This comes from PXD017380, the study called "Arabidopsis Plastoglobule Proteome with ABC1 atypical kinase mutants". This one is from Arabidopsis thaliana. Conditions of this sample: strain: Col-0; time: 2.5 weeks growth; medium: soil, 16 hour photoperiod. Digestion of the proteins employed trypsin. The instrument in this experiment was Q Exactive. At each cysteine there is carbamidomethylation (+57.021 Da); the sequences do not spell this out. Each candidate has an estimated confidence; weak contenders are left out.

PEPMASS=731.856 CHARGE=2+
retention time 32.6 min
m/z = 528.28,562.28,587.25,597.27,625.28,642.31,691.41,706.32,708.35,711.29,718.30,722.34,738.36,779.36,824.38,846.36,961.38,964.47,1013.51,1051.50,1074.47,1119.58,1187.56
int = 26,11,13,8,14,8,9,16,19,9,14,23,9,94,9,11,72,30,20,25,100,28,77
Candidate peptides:
#1 SYAQHMQDLIKE (prob. 99%)
PTMs: none
Molecular formula: C63H99N17O21S
Calculated mass: 1461.6922 Da
Explained intensity: 49%
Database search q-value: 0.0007
Order not fixed by the main ion series: S1-Q4, K11-E12
Peak identities: 1013.51 is y8, 587.25 is b5, 718.30 is b6, 846.36 is b7, 961.38 is b8, 1074.47 is b9, 1187.56 is b10, 562.28 is y9-H2O++